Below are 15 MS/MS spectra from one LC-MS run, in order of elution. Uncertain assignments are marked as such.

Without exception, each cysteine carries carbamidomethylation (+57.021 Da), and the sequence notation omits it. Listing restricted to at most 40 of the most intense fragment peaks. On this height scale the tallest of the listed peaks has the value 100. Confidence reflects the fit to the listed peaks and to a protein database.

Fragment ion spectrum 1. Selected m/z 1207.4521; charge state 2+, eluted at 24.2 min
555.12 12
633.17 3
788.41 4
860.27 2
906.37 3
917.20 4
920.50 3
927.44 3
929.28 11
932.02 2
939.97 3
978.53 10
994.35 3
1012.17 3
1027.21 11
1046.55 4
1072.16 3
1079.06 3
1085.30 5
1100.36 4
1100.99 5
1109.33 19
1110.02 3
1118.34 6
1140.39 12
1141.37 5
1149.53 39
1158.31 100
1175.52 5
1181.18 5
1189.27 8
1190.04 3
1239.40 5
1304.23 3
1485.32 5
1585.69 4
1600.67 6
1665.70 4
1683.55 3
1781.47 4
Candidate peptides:
1. SASN(deam)GSKT(ph)DT(ph)EEEEEQQQQK	0.90
Modified residues: deamidation on N4, phosphorylation on T8 and phosphorylation on T10; Precursor error: +2.2 ppm; Protein: Transcription factor 20 (Tcf20, Q9EPQ8); Taxon: Mus musculus; Neutral mass: 2412.890 Da
Interpreted peaks: 1158.31: p-H3PO4²⁺; 1027.21: y16²⁺; 929.28: b9; 978.53: y16-H3PO4²⁺; 1600.67: y12; 1175.52: y9; 1239.40: b11; 1781.47: y13; 1046.55: y8; 788.41: y6; 1683.55: y13-H3PO4; 1012.17: b10-H3PO4; 906.37: y14-H3PO4²⁺; 633.17: b7

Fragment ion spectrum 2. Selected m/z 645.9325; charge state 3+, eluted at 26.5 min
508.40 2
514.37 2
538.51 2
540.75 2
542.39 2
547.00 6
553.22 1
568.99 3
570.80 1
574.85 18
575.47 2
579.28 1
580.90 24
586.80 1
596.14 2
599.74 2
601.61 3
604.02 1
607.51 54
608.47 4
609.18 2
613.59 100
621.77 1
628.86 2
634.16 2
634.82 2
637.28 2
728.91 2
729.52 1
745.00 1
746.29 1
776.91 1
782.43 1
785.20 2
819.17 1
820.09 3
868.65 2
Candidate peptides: unknown
Neutral mass: 1934.776 Da

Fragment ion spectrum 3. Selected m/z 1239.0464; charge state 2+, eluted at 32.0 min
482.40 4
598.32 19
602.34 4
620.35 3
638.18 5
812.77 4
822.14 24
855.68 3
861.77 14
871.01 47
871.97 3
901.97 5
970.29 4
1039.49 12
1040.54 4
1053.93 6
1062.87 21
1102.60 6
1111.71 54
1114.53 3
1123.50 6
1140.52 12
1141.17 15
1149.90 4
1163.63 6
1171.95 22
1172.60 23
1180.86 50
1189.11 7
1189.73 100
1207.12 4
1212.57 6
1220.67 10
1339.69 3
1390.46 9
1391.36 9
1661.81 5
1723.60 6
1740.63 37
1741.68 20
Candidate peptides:
1. SS(ph)PPATDPGPVPSS(ph)PSQEPPTKR via the M+1 peak	0.50
2. S(ph)SPPATDPGPVPSS(ph)PSQEPPTKR via the M+1 peak	0.25
3. SS(ph)PPATDPGPVPS(ph)SPSQEPPTKR via the M+1 peak	0.10
These differ only in where the modification sits.
Protein: UBX domain-containing protein 1 (Ubxn1, Q922Y1); Taxon: Mus musculus; Neutral mass: 2476.078 Da (M+1 peak)
Interpreted peaks for the first candidate: 1189.73: p-H3PO4²⁺; 1111.71: y21²⁺; 871.01: y16²⁺; 1740.63: y16; 822.14: y16-H3PO4²⁺ or y15²⁺; 1172.60: b13-H3PO4; 1062.87: y20²⁺ or y21-H3PO4²⁺; 1741.68: y16 iso1; 598.32: y5; 861.77: y16-H2O²⁺; 1039.49: y9; 1390.46: y12; 1391.36: y12 iso1; 1053.93: y20-H2O²⁺; 1723.60: y16-NH3; 638.18: b7-H3PO4; 1040.54: y9 iso1; 1339.69: b14-H3PO4

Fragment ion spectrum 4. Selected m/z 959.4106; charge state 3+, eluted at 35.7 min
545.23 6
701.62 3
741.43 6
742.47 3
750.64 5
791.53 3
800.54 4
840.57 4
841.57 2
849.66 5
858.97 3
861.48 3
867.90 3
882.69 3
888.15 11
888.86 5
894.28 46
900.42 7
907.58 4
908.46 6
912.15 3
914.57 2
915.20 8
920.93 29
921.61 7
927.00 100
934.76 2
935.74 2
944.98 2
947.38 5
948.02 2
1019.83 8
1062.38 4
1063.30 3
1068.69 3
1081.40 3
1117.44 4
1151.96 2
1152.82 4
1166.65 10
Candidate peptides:
1. TGTFS(ph)PQRGS(ph)PTPSPRPGS(ph)PVPGSER	0.45
2. T(ph)GTFSPQRGS(ph)PTPSPRPGS(ph)PVPGSER	0.10
3. TGT(ph)FSPQRGS(ph)PTPSPRPGS(ph)PVPGSER	0.10
4. TGTFS(ph)PQRGSPT(ph)PSPRPGS(ph)PVPGSER	0.05
These differ only in where the modification sits.
Neutral mass: 2875.210 Da
Interpreted peaks for the first candidate: 927.00: p-H3PO4³⁺; 1166.65: b21²⁺; 545.23: y5; 741.43: y7; 908.46: y8; 1062.38: y10; 800.54: y16-H3PO4²⁺; 907.58: b17-H3PO4²⁺; 1081.40: b10-H3PO4; 858.97: b16-H3PO4²⁺; 742.47: y7 iso1; 1063.30: y10 iso1; 914.57: b9-H3PO4

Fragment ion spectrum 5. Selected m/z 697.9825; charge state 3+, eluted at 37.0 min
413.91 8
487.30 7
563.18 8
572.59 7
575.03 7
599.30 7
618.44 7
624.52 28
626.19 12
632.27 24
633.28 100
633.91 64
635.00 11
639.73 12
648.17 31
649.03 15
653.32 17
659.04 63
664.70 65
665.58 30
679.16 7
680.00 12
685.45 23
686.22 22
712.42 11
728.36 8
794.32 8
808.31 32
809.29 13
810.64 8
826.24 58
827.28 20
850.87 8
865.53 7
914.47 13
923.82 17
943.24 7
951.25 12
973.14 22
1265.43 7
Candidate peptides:
1. S(ph)RSSQSLPSDSS(ph)PQLQVK via the M+1 peak	0.25
2. SRS(ph)SQSLPSDSS(ph)PQLQVK via the M+1 peak	0.25
3. SRSS(ph)QSLPSDSS(ph)PQLQVK via the M+1 peak	0.20
These differ only in where the modification sits.
Neutral mass: 2090.926 Da (M+1 peak)
Interpreted peaks for the first candidate: 633.28: y11²⁺; 664.70: p-H3PO4³⁺; 826.24: b7; 808.31: b7-H2O; 624.52: y11-H2O²⁺; 973.14: b17²⁺; 827.28: b7 iso1; 923.82: b17-H3PO4²⁺ or b16²⁺; 809.29: b7-H2O iso1; 914.47: b16-H2O²⁺; 626.19: b5; 712.42: y6; 563.18: b10²⁺; 810.64: b15-H3PO4²⁺; 728.36: b7-H3PO4; 487.30: y4; 1265.43: y11

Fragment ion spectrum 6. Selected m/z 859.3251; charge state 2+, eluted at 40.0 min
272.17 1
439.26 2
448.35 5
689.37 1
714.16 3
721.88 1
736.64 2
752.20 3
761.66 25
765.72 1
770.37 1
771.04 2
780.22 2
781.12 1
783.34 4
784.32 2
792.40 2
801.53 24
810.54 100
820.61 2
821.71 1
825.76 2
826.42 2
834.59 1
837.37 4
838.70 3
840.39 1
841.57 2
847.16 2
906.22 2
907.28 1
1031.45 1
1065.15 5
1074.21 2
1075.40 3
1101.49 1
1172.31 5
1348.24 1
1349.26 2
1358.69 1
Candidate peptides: unassigned
Neutral mass: 1716.636 Da

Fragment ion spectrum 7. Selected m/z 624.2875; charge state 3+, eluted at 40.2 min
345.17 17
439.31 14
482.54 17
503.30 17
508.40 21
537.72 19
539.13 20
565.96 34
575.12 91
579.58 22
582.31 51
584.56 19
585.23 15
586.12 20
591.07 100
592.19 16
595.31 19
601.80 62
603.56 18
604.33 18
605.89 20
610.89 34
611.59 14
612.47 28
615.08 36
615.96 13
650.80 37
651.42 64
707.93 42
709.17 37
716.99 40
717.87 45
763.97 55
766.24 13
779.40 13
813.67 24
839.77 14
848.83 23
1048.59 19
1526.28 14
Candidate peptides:
1. PEPDPDPDTQAEAYVAR	0.90
Modified residues: none; Precursor error: +1.4 ppm; Protein: F-box/WD repeat-containing protein 9 (Fbxw9, F8VPX2); Taxon: Mus musculus; Neutral mass: 1869.841 Da
Interpreted peaks: 651.42: b6; 763.97: b14²⁺; 582.31: b11²⁺; 716.99: y13²⁺; 610.89: y11²⁺; 813.67: b15²⁺; 848.83: b16²⁺; 579.58: y5; 508.40: y4; 537.72: b10-H2O²⁺; 345.17: y3; 439.31: b4; 779.40: y7

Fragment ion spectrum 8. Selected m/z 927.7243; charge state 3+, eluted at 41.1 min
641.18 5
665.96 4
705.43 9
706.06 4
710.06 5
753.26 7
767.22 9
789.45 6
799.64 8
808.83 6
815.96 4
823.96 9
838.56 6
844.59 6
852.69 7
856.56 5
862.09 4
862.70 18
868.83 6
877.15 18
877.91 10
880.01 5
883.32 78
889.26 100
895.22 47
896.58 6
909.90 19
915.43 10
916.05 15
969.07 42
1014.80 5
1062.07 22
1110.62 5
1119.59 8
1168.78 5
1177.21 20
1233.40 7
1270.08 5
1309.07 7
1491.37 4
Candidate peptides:
1. EDALDDSVSSSS(ph)VHAS(ph)PLASS(ph)PVRK	0.30
2. EDALDDSVSS(ph)SSVHAS(ph)PLASS(ph)PVRK	0.05
3. EDALDDSVSSS(ph)SVHAS(ph)PLASS(ph)PVRK	0.05
4. EDALDDSVS(ph)SSSVHAS(ph)PLASS(ph)PVRK	0.05
These differ only in where the modification sits.
Neutral mass: 2780.151 Da
Interpreted peaks for the first candidate: 895.22: p-H3PO4³⁺; 969.07: y17²⁺; 1062.07: y19²⁺; 1177.21: y21²⁺; 705.43: y12²⁺; 1119.59: y20²⁺; 1233.40: y22²⁺; 753.26: y6; 1309.07: b24-H2O²⁺; 838.56: y14²⁺; 789.45: y14-H3PO4²⁺; 1014.80: b19²⁺; 641.18: b6-H2O; 1110.62: y20-H2O²⁺

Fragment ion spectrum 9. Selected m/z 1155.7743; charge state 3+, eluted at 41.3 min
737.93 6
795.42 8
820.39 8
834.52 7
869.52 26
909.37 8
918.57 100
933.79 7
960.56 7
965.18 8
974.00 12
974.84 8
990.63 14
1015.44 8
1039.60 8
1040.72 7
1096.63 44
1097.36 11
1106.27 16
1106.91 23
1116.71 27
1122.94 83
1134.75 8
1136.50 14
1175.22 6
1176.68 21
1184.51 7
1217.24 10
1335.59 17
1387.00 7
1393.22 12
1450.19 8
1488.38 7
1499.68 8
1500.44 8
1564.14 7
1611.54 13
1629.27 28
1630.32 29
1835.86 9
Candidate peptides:
1. ASYQETDGYCPDLEPS(ph)DSEAEGEGSKET(ph)PR via the M+1 peak	0.20
2. ASYQETDGYCPDLEPS(ph)DS(ph)EAEGEGSKETPR via the M+1 peak	0.15
3. ASYQETDGYCPDLEPSDS(ph)EAEGEGSKET(ph)PR via the M+1 peak	0.15
4. ASYQETDGYCPDLEPSDSEAEGEGS(ph)KET(ph)PR via the M+1 peak	0.10
These differ only in where the modification sits.
Neutral mass: 3464.301 Da (M+1 peak)
Interpreted peaks for the first candidate: 918.57: y16²⁺; 1122.94: p-H3PO4³⁺; 1096.63: y20-H3PO4²⁺ or y19²⁺; 869.52: y16-H3PO4²⁺ or y15²⁺; 1176.68: y21-H3PO4²⁺; 1335.59: y23²⁺; 1136.50: y20-H2O²⁺; 990.63: y18-H3PO4²⁺; 1611.54: b14-H2O; 1393.22: y24²⁺ or b26-H3PO4²⁺; 974.00: y17-H2O²⁺; 1835.86: y16; 909.37: y16-H2O²⁺; 795.42: b7; 1015.44: b9; 834.52: b8-H2O; 933.79: y17-H3PO4²⁺; 1175.22: b10

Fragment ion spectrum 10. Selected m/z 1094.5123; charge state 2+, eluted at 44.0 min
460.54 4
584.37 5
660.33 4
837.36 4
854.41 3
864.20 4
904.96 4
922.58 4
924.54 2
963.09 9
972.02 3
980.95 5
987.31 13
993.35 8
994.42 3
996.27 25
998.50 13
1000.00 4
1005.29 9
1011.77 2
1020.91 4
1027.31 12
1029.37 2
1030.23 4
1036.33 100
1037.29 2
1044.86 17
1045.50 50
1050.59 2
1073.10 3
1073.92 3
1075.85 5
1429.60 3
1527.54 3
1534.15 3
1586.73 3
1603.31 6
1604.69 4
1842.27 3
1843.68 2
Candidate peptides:
1. GLQERPS(ph)SSS(ph)PQLTVDVVK via the M+1 peak	0.35
2. GLQERPSS(ph)SS(ph)PQLTVDVVK via the M+1 peak	0.30
3. GLQERPSSS(ph)S(ph)PQLTVDVVK via the M+1 peak	0.25
These differ only in where the modification sits.
Neutral mass: 2187.010 Da (M+1 peak)
Interpreted peaks for the first candidate: 1045.50: p-H3PO4²⁺; 998.50: y9; 1005.29: b9-NH3; 584.37: b5; 660.33: y6; 1000.00: y17-H2O²⁺; 837.36: b8-H3PO4; 1020.91: b18²⁺; 922.58: b17-H3PO4²⁺; 1586.73: y14-NH3; 1527.54: b13; 1429.60: b13-H3PO4; 924.54: b9-H3PO4; 1843.68: b17-H3PO4

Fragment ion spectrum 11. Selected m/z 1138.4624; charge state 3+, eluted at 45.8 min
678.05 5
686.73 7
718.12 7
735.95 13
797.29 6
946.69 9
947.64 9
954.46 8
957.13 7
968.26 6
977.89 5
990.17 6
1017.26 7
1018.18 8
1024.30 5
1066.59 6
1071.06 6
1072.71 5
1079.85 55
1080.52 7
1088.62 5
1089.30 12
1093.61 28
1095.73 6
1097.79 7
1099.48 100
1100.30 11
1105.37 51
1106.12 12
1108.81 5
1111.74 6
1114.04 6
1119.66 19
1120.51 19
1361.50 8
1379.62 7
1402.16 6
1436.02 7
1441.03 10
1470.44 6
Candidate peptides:
1. LSENSGDENMSDVTFDSLPSS(ph)PSSAT(ph)PHSQK via the M+2 peak	0.15
2. LSENSGDENMSDVTFDSLPSS(ph)PSSATPHS(ph)QK via the M+2 peak	0.05
3. LSENSGDENMSDVTFDSLPSS(ph)PS(ph)SATPHSQK via the M+2 peak	0.05
4. LSENSGDENMSDVTFDSLPSS(ph)PSS(ph)ATPHSQK via the M+2 peak	0.05
These differ only in where the modification sits.
Neutral mass: 3412.365 Da (M+2 peak)
Interpreted peaks for the first candidate: 1105.37: p-H3PO4³⁺; 1119.66: y10; 735.95: y13²⁺; 1441.03: y26²⁺; 1361.50: b13-NH3; 1018.18: y19-H3PO4²⁺; 686.73: y13-H3PO4²⁺; 1470.44: y13

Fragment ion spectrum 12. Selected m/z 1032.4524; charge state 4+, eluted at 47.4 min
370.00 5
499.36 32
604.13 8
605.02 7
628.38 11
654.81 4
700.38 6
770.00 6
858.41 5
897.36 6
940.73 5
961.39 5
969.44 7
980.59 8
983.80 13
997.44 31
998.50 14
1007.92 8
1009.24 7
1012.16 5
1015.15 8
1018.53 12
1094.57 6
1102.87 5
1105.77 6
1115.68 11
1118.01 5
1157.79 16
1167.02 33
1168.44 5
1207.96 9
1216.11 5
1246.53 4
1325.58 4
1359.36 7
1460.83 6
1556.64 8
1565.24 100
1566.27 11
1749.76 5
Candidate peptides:
1. ADPQDLADPQDRGDS(ph)QDMPSLPGTSDEPIPSGQPVCPR via the M+1 peak	0.55
2. ADPQDLADPQDRGDSQDMPS(ph)LPGTSDEPIPSGQPVCPR via the M+1 peak	0.05
These differ only in where the modification sits.
Neutral mass: 4125.780 Da (M+1 peak)
Interpreted peaks for the first candidate: 1565.24: b29²⁺; 1167.02: b21²⁺; 499.36: y9²⁺; 997.44: y9; 998.50: y9 iso1; 628.38: y5; 1207.96: y11; 604.13: y11²⁺; 1007.92: p-H3PO4⁴⁺; 980.59: y9-NH3; 969.44: b18-H3PO4²⁺; 770.00: y14²⁺; 1118.01: b21-H3PO4²⁺

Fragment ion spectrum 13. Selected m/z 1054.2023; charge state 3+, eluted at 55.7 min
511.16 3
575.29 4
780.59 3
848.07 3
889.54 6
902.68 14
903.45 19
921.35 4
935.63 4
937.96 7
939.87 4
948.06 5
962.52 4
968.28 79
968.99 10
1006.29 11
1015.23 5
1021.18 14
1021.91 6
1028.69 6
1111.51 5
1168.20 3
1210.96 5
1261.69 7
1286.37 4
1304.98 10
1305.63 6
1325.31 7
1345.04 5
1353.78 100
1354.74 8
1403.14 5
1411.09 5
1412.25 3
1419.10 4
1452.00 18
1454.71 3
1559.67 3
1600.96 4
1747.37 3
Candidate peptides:
1. SGLPVPSTSISSATAEDDVS(ph)PKMNLPLPLR via the M+1 peak	0.80
2. SGLPVPSTSISSATAEDDVS(ph)PKMN(deam)LPLPLR	0.05
A deamidated peptide is hard to tell from a heavier isotope of the unmodified one.
Protein: Acrosomal protein KIAA1210 (Kiaa1210, E9Q0C6); Taxon: Mus musculus; Neutral mass: 3159.585 Da (M+1 peak)
Interpreted peaks for the first candidate: 1353.78: y25²⁺; 968.28: y27³⁺; 1452.00: y27²⁺; 1021.18: p-H3PO4³⁺; 902.68: y15²⁺; 1006.29: y28³⁺; 1304.98: y24²⁺ or y25-H3PO4²⁺; 937.96: y16²⁺; 1261.69: y23²⁺; 1015.23: y18-H2O²⁺; 1210.96: y22²⁺; 1600.96: b17; 780.59: y13²⁺; 1559.67: y13

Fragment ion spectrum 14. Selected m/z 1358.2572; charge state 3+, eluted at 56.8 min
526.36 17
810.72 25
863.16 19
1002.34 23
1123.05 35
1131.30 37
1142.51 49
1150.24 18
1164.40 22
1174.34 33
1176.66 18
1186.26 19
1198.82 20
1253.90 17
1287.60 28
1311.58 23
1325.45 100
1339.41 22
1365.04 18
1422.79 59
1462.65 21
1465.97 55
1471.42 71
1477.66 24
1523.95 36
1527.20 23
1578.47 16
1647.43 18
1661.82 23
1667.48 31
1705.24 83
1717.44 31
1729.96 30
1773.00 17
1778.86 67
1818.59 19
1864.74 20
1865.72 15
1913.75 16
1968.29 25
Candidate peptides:
1. SAELDFPLEEPDSMGGDS(ph)GSMDEKDPLGAEAAAGALGQVK via the M+1 peak	0.40
2. SAELDFPLEEPDSMGGDSGS(ph)MDEKDPLGAEAAAGALGQVK via the M+1 peak	0.30
3. SAELDFPLEEPDS(ph)MGGDSGSMDEKDPLGAEAAAGALGQVK via the M+1 peak	0.20
These differ only in where the modification sits.
Protein: Microprocessor complex subunit DGCR8 (Dgcr8, Q9EQM6); Taxon: Mus musculus; Neutral mass: 4071.750 Da (M+1 peak)
Interpreted peaks for the first candidate: 1325.45: p-H3PO4³⁺; 1705.24: y34²⁺; 1471.42: y30²⁺; 1778.86: y35²⁺; 1422.79: y29²⁺; 1465.97: b27²⁺; 1142.51: y13; 1131.30: b10; 1174.34: b22²⁺; 1729.96: y35-H3PO4²⁺; 1311.58: b25-H3PO4²⁺; 1002.34: b9 or b20-H3PO4²⁺; 1198.82: y24²⁺; 1864.74: b38-H3PO4²⁺; 863.16: y18²⁺; 1186.26: y35³⁺; 1365.04: y28²⁺; 1150.24: y24-H3PO4²⁺; 1253.90: b24-H3PO4²⁺; 526.36: y5-H2O; 1913.75: b38²⁺

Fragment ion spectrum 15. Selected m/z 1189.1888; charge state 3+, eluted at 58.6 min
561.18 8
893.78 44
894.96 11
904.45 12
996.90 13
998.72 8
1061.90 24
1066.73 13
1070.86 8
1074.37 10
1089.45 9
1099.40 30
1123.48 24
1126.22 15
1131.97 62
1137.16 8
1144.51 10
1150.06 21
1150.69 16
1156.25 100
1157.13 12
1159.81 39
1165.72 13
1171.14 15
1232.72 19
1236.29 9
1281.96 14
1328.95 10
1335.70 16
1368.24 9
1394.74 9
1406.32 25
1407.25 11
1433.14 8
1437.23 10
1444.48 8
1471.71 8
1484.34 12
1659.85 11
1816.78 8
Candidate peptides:
1. GS(ph)INGYHVNGAINDAESVDSLS(ph)EGLETLSIDAR via the M+2 peak	0.15
2. GSIN(deam)GYHVNGAINDAES(ph)VDS(ph)LSEGLETLSIDAR via the M+1 peak	0.10
3. GS(ph)INGYHVNGAINDAESVDS(ph)LSEGLETLSIDAR via the M+2 peak	0.10
4. GSINGYHVN(deam)GAINDAES(ph)VDS(ph)LSEGLETLSIDAR via the M+1 peak	0.10
Neutral mass: 3564.545 Da (M+2 peak)
Interpreted peaks for the first candidate: 1156.25: p-H3PO4³⁺; 1131.97: b22-H3PO4²⁺; 1281.96: b25-H3PO4²⁺; 904.45: y8; 1659.85: b31²⁺; 1074.37: y10; 1328.95: y25²⁺ or y26-H3PO4²⁺; 1394.74: b14-H3PO4 or b26²⁺; 561.18: y5

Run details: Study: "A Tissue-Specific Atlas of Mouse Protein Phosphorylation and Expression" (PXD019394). The sample analysed here came from Mus musculus. Protease: trypsin. Tandem mass spectra were obtained on LTQ Orbitrap by means of CID fragmentation. Fragment m/z values are accurate only to about 0.5.